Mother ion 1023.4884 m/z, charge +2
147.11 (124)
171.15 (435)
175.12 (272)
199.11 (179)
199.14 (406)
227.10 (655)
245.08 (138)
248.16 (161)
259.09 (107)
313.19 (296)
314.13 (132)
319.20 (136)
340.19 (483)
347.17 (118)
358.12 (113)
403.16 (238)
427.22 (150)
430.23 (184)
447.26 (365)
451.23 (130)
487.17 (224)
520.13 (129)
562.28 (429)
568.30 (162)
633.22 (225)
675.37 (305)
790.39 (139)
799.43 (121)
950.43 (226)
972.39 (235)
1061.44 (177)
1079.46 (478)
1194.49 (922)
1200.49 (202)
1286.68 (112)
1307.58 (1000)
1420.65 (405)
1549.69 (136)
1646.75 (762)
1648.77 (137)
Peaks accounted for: y1 +K (147.11), y2 +T (248.16), y3 +A (319.20), y4 +Q (447.26), y5 +D (562.28), y6 +I (675.37), y7 +D (790.39), y8 +C[Carbamidomethyl] (950.43), y9 +E (1079.46), y10 +D (1194.49), y11 +L (1307.58), y12 +I (1420.65), y13 +E (1549.69), y14 +P (1646.75), b2 +VV (199.14), b3 +N (313.19), y4-NH3 (430.23), a2 (171.15), internal PE-CO (199.11), internal PE (227.10), internal DE (245.08), internal SPE (314.13), internal PEI (340.19), internal SPEI (427.22), internal DEC[Carbamidomethyl]D (520.13), internal PEILD (568.30)
Potential peptides: {"VVNSPEILDEC[Carbamidomethyl]DIDQATK": "high, 99%"}
Calculated monoisotopic mass: 2044.9623 Da
Share of listed intensity explained: 79%
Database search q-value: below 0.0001
Neutral mass: 2044.962 Da

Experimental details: In terms of species, the sample is from Schistosoma mansoni. Experimental condition: material: male head; time: adult, 45 days after mouse infection; sex: male. Digestion protease: trypsin.